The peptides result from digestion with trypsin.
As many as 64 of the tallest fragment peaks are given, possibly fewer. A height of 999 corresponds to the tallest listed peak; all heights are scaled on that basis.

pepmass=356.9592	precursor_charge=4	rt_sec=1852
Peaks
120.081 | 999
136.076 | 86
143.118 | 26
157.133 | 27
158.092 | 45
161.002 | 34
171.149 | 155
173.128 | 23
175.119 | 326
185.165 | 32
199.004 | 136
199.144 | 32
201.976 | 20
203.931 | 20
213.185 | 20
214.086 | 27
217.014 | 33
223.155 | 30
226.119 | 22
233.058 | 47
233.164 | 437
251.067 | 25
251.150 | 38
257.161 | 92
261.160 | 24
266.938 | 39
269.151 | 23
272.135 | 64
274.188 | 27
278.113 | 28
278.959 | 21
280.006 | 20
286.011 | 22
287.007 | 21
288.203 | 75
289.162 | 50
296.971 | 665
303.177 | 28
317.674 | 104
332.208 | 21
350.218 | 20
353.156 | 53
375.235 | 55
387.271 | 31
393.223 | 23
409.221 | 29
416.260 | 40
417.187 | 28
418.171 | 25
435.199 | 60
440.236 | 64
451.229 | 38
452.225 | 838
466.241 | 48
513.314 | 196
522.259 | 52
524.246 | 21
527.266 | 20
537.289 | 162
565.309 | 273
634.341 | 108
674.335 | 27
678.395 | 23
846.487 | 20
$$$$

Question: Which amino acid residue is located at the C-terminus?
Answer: Arginine [R].

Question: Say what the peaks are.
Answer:
175.119: y1 +R
303.177: y2 +Q
440.236: y3 +H
537.289: y4 +P
269.151: y4(2+)
634.341: y5 +P
317.674: y5(2+)
846.487: y7 +VL
466.241: b4
678.395: b6 +LV
158.092: y1-NH3
173.128: a2

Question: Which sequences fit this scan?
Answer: ISQHLVLPPHQR
Confidence: confident

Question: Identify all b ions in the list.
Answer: b4 and b6.